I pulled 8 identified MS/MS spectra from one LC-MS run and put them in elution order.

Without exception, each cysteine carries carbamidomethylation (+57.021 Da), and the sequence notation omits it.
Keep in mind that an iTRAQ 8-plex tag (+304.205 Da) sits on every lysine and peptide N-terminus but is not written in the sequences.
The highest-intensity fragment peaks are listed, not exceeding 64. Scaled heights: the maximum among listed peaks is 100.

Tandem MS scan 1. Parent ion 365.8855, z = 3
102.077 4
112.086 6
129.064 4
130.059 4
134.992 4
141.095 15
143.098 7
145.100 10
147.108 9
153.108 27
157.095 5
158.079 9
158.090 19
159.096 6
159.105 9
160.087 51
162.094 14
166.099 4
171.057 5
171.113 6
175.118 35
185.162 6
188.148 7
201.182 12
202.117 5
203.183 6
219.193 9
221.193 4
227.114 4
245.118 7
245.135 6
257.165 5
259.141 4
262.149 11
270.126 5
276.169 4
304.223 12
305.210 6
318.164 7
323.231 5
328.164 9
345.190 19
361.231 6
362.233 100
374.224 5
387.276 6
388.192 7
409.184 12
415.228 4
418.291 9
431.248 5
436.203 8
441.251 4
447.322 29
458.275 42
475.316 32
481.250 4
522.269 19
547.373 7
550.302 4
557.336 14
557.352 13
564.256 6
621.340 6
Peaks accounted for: 175.118 [y1 +R]; 262.149 [y2 +S]; 409.184 [y3 +M[+15.9949]]; 522.269 [y4 +L]; 621.340 [y5 +V]; 362.233 [b1 +G]; 475.316 [b2 +L]; 158.090 [y1-NH3]; 557.336 [y5-CH4SO]; 447.322 [a2]; 112.086 [immonium R-NH3]; 305.210 [whole tag]
Ranked matches:
1. GLVLM[+15.9949]SR (almost certain, 99%)
PTMs: oxidation on M5
Molecular formula: C40[13C]7H86N13[15N]O13S
Intensity explained: 39%
Observed mass: 1094.635 Da
Order not shown by the fragments: none

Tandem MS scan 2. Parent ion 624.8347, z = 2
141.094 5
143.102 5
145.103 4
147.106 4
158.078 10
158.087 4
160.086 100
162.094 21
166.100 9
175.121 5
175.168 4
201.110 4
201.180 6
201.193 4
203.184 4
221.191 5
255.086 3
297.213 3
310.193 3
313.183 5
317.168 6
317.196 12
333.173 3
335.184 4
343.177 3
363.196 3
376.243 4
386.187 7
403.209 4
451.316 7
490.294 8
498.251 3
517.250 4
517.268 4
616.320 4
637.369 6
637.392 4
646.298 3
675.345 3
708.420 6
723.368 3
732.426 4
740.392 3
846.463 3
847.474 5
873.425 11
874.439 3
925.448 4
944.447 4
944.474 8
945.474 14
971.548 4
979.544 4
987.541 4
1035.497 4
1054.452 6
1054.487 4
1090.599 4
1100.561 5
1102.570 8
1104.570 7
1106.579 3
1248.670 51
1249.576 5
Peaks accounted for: 175.121 [y1 +R]; 403.209 [y3 +PM]; 517.250 [y4 +N]; 646.298 [y5 +E]; 873.425 [y7 +NL]; 376.243 [b1 +A]; 490.294 [b2 +N]; 732.426 [b4 +LE]; 846.463 [b5 +N]; 386.187 [y3-NH3]; 616.320 [precursor-NH3(2+)]; 1248.670 [precursor]
Ranked matches:
1. ANLENPMR (highly likely, 90%)
PTMs: only the fixed ones
Molecular formula: C45[13C]7H89N16[15N]O16S
Intensity explained: 23%
Observed mass: 1247.655 Da
Order not shown by the fragments: P6-M7

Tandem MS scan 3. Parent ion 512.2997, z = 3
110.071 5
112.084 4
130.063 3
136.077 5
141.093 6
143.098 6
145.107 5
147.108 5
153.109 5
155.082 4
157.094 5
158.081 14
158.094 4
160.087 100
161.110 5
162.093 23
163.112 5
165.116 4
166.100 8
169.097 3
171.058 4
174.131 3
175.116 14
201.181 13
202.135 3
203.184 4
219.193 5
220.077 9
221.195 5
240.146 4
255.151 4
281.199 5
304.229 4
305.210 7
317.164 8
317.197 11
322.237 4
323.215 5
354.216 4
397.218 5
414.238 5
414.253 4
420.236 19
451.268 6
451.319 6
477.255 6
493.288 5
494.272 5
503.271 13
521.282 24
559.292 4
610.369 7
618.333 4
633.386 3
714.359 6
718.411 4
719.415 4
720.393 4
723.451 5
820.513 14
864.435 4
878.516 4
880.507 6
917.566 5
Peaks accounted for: 175.116 [y1 +R]; 317.197 [y3 +AA]; 414.253 [y4 +P]; 610.369 [y6 +VP]; 723.451 [y7 +L]; 820.513 [y8 +P]; 917.566 [y9 +P]; 420.236 [b1 +D]; 521.282 [b2 +T]; 618.333 [b3 +P]; 158.094 [y1-NH3]; 397.218 [y4-NH3]; 494.272 [y5-NH3]; 503.271 [b2-H2O]; 493.288 [a2]
Ranked matches:
1. DTPPPLVPPAAR (almost certain, 99%)
PTMs: only the fixed ones
Molecular formula: C63[13C]7H115N18[15N]O19
Intensity explained: 28%
Observed mass: 1533.877 Da
Order not shown by the fragments: V7-P8

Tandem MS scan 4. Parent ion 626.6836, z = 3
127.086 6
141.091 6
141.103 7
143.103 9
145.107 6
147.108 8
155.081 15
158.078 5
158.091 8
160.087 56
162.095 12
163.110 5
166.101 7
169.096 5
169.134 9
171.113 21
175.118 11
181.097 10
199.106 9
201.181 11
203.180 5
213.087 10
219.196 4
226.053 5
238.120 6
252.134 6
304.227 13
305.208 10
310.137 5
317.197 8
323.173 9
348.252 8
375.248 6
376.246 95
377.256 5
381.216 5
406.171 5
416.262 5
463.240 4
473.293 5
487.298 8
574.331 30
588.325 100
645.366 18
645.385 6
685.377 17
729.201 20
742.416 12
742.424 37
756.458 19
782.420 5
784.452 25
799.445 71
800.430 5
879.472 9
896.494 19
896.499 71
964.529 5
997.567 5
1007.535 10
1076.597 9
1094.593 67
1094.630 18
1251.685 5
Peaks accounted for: 175.118 [y1 +R]; 416.262 [y3 +QL]; 487.298 [y4 +A]; 574.331 [y5 +S]; 645.366 [y6 +A]; 742.424 [y7 +P]; 799.445 [y8 +G]; 896.494 [y9 +P]; 1094.593 [y11 +PT]; 376.246 [b1 +A]; 473.293 [b2 +P]; 588.325 [b3 +D]; 685.377 [b4 +P]; 784.452 [b5 +V]; 158.091 [y1-NH3]; 782.420 [y8-NH3]; 879.472 [y9-NH3]; 1076.597 [y11-H2O]; 964.529 [b7-H2O]; 348.252 [a1]; 756.458 [a5]; 127.086 [internal-PG-CO]; 141.103 [internal-PA-CO]; 155.081 [internal-PG]; 169.096 [internal-PA]; 171.113 [internal-PT-CO]; 181.097 [internal-PT-H2O]; 199.106 [internal-PT]; 213.087 [internal-PD]; 252.134 [internal-PGP]; 310.137 [internal-PDP]; 323.173 [internal-PGPA]
Ranked matches:
1. APDPVPTPGPASAQLR (almost certain, 99%)
PTMs: only the fixed ones
Molecular formula: C76[13C]7H136N23[15N]O25
Intensity explained: 65%
Observed mass: 1877.029 Da
Order not shown by the fragments: P6-T7, Q14-L15

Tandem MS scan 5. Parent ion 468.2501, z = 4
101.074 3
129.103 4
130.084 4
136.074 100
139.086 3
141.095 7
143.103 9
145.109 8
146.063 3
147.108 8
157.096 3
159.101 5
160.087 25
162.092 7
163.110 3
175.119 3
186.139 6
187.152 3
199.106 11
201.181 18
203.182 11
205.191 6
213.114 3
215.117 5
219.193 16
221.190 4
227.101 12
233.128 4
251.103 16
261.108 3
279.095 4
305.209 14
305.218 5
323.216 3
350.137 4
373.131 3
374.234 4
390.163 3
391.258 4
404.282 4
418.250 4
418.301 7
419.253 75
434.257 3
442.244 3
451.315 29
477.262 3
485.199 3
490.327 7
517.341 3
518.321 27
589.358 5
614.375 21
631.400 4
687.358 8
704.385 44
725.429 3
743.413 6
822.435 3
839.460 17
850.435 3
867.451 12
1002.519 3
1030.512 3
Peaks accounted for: 451.315 [y1 +K]; 614.375 [y2 +Y]; 743.413 [y3 +E]; 419.253 [b1 +N]; 518.321 [b2 +V]; 589.358 [b3 +A]; 704.385 [b4 +D]; 867.451 [b5 +Y]; 1030.512 [b6 +Y]; 687.358 [b4-NH3]; 391.258 [a1]; 490.327 [a2]; 1002.519 [a6]; 199.106 [internal-PE-CO]; 227.101 [internal-PE]; 251.103 [internal-DY-CO]; 279.095 [internal-DY]; 390.163 [internal-YPE]; 136.074 [immonium Y]; 305.209 [whole tag]
Ranked matches:
1. NVADYYPEYK (almost certain, 99%)
PTMs: only the fixed ones
Molecular formula: C73[13C]14H128N18[15N]2O25
Intensity explained: 62%
Observed mass: 1868.971 Da
Order not shown by the fragments: none

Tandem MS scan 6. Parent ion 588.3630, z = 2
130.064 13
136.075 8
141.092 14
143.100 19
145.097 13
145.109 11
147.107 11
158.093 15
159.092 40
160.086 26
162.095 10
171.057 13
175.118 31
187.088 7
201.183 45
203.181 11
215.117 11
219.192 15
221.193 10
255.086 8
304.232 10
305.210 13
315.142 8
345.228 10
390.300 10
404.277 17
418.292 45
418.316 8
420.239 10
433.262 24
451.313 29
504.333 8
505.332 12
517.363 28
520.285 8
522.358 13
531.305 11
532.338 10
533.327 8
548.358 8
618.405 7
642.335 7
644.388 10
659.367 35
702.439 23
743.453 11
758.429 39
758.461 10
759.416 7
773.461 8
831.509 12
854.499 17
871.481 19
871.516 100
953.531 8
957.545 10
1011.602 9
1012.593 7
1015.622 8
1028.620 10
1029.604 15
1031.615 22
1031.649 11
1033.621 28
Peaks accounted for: 175.118 [y1 +R]; 531.305 [y4 +GWI]; 644.388 [y5 +L]; 743.453 [y6 +V]; 532.338 [b2 +QV]; 702.439 [b4 +LG]; 158.093 [y1-NH3]; 871.481 [b5-NH3]; 159.092 [immonium W]; 305.210 [whole tag]
Ranked matches:
1. QVLGWIR (almost certain, 98%)
PTMs: only the fixed ones
Molecular formula: C48[13C]7H90N15[15N]O12
Intensity explained: 17%
Observed mass: 1174.711 Da
Order not shown by the fragments: W5-I6

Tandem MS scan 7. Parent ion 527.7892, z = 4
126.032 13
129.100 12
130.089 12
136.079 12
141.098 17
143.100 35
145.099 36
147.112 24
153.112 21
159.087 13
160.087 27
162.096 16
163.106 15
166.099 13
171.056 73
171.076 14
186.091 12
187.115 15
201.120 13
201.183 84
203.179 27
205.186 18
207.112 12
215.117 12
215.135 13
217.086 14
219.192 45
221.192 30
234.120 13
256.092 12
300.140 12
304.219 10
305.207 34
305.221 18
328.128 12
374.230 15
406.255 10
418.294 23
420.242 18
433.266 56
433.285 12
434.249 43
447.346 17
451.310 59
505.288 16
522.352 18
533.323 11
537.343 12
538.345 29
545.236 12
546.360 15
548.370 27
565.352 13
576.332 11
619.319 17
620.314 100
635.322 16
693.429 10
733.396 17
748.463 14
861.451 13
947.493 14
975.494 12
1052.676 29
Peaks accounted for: 451.310 [y1 +K]; 538.345 [y2 +S]; 434.249 [b1 +E]; 505.288 [b2 +A]; 620.314 [b3 +D]; 733.396 [b4 +I]; 861.451 [b5 +Q]; 975.494 [b6 +N]; 406.255 [a1]; 947.493 [a6]; 305.207 [whole tag]
Ranked matches:
1. EADIQNFTSFISK (almost certain, 99%)
PTMs: only the fixed ones
Molecular formula: C81[13C]14H150N22[15N]2O29
Intensity explained: 24%
Observed mass: 2107.128 Da
Order not shown by the fragments: F7-I11

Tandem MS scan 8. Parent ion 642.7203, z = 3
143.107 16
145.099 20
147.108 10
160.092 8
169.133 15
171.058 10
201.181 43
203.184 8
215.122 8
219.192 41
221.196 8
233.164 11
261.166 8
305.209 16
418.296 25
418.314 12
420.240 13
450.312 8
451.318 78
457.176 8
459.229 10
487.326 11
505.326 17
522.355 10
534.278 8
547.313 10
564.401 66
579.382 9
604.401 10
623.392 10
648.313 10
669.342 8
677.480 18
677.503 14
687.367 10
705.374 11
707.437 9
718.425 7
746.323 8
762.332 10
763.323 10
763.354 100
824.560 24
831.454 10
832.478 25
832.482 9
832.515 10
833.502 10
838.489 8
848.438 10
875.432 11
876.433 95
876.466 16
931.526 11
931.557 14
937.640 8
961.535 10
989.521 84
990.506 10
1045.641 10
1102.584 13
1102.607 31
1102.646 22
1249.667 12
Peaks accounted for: 451.318 [y1 +K]; 564.401 [y2 +L]; 677.480 [y3 +I]; 824.560 [y4 +F]; 937.640 [y5 +L]; 420.240 [b1 +D]; 534.278 [b2 +N]; 648.313 [b3 +N]; 763.354 [b4 +D]; 876.433 [b5 +L]; 989.521 [b6 +L]; 1102.607 [b7 +L]; 1249.667 [b8 +F]; 746.323 [b4-NH3]; 848.438 [a5]; 487.326 [internal-LLLF]
Ranked matches:
1. DNNDLLLFILK (almost certain, 99%)
PTMs: only the fixed ones
Molecular formula: C75[13C]14H148N20[15N]2O24
Intensity explained: 48%
Observed mass: 1925.139 Da
Order not shown by the fragments: none

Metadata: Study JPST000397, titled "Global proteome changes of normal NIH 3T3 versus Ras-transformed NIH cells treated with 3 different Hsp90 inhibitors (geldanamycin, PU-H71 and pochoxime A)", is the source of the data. Sample from Mus musculus. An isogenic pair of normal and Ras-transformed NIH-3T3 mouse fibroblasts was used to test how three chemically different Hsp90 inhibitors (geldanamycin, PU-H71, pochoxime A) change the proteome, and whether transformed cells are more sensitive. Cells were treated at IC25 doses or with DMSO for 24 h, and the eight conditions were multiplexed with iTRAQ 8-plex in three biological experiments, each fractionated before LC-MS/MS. Conditions of this sample: material: cultured fibroblast cells; time: 24 h treatment; medium: DMEM with 10% fetal bovine serum; mixed in run: normal NIH-3T3 and Ras-transformed NIH-3T3 cells treated with vehicle (DMSO), geldanamycin, PU-H71 or pochoxime A. Protease for the digest: trypsin. Data acquired on TripleTOF 5600.